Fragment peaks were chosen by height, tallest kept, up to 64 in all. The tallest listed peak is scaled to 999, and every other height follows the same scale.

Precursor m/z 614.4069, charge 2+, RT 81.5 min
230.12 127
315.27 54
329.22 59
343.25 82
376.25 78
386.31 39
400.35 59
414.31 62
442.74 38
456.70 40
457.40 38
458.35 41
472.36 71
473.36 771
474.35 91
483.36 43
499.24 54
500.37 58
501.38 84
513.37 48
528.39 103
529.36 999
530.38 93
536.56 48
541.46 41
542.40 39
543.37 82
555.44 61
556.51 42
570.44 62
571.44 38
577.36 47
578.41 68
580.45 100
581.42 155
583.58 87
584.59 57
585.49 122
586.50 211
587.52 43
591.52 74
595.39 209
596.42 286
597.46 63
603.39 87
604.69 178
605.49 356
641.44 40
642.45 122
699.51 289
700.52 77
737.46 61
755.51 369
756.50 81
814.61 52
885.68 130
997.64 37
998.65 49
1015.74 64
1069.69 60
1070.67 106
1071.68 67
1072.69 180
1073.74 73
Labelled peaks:
315.27 a1
343.25 b1
376.25 y1
386.31 a2
414.31 b2
473.36 y2
474.35 y2 iso1
501.38 a3
529.36 b3
530.38 b3 iso1
586.50 y3
587.52 y3 iso1
605.49 p-H2O²⁺
642.45 b4
699.51 y4
700.52 y4 iso1
737.46 b5-H2O
755.51 b5
756.50 b5 iso1
814.61 y5
885.68 y6
Proposed peptide: (tmt)-LADLLPK(tmt), probability 0.99
Elemental formula: C52[13C]8H104N10[15N]2O14 | Monoisotopic mass: 1226.8004 Da | Error: -0.9 ppm | Explained intensity: 55% | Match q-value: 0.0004 | Source protein: Probable proteinase (Synpcc7942_1622, Q31MR7) | Protein positions: 527-533 | Taxon: Synechococcus elongatus | Residues the ladder does not order: none

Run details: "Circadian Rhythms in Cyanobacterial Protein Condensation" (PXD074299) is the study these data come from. The sample comes from Synechococcus elongatus PCC 7942 = FACHB-805. Pellet and supernatant proteins chloroform-methanol extracted, trypsin digested, TMT labelled and fractionated; nano C18 Reprosil column, 180 min ACN gradient, Orbitrap Fusion Lumos DDA top20 HCD. Experimental condition: strain: PCC 7942; time: dusk; extract: soluble supernatant fraction. The proteins underwent trypsin digestion. Acquired on Orbitrap Fusion Lumos with CID. The fragment scans are low resolution (about ±0.5 m/z).